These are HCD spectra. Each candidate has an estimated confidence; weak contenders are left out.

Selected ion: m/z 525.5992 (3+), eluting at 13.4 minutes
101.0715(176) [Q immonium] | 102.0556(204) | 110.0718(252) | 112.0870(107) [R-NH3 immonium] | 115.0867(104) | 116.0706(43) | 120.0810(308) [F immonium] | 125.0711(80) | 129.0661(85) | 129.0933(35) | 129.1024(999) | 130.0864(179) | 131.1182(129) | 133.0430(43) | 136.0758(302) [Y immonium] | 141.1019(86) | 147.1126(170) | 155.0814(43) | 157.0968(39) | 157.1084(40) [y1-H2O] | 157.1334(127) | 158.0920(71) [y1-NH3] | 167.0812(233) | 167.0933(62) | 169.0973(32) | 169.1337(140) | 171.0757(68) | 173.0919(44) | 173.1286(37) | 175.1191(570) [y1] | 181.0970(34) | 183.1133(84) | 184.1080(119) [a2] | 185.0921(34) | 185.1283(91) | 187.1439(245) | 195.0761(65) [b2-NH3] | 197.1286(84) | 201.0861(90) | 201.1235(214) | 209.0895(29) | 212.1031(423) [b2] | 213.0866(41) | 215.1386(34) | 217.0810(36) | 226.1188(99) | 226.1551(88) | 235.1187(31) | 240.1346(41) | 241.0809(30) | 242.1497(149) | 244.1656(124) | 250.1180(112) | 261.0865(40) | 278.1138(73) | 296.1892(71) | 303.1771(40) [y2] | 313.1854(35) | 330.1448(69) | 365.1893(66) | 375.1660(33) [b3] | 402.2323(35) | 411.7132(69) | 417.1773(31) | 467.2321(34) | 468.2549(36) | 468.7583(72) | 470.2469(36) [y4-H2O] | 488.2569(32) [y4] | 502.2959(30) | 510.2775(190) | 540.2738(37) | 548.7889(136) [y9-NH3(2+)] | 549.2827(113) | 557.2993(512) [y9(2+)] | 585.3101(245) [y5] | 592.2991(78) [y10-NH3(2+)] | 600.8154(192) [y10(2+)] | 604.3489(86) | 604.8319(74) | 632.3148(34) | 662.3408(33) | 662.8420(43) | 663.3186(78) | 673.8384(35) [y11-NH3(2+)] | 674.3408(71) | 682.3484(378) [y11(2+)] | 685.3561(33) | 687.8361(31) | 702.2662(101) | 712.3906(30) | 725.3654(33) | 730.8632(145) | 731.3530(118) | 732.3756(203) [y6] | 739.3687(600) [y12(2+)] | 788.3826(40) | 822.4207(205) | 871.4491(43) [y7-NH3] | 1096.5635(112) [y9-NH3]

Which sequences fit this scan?
PNYSPQRFPNAQR
P(correct): 99%

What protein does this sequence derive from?
Large proline-rich protein BAG6 (BAG6, P46379), residues 1114 to 1126.

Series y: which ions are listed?
y1, y2, y4, y5, y6, y9, y10, y11 and y12.

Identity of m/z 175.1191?
The signal at m/z 175.1191 corresponds to y1, namely the last residue (R), charge 1+.

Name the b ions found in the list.
b2 and b3.